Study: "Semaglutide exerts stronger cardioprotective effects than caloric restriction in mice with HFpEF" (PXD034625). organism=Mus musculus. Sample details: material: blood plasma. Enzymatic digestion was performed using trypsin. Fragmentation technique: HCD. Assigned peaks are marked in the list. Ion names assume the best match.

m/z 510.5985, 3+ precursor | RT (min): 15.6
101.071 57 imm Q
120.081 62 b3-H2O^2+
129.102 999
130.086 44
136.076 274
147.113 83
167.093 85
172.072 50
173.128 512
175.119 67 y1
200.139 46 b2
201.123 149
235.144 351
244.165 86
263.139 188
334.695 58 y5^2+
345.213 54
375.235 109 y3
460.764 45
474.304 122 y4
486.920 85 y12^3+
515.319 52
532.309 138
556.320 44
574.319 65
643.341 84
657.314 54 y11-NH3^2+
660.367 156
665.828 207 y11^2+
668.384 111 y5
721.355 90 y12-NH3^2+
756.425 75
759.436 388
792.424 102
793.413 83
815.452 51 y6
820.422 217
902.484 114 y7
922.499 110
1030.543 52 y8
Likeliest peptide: AKGNEQSFH(+57.02)VSLR, 0.90
Molecular formula: C65H104N22O21; Precursor mass error: -0.6 ppm; Share of listed intensity explained: 22%; Cleavages seen: 9 of 12; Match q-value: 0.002; Observed mass: 1528.774 Da